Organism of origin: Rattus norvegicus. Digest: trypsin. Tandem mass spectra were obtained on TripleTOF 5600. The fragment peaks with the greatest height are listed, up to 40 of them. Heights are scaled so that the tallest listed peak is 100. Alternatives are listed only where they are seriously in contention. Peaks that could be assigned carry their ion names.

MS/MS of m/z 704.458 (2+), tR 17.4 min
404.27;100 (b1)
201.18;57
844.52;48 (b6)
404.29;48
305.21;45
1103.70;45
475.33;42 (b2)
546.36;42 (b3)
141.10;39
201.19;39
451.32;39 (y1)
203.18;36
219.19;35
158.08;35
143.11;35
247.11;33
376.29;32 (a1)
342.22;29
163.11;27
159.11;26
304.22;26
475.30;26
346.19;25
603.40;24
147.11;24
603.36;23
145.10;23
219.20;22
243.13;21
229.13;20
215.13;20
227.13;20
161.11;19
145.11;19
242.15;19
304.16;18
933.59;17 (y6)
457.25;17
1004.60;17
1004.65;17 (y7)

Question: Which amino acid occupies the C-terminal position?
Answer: The residue is lysine (K).

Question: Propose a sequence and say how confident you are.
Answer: (itraq8)-VAAGLQIK(itraq8)
Conf.: 0.98

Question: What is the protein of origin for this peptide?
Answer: Importin subunit beta-1 (Kpnb1, F2Z3Q8), residues 55 to 62.

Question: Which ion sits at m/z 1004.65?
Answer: m/z 1004.65 is labelled y7, which refers to the last 7 residues (AAGLQIK), charge 1+.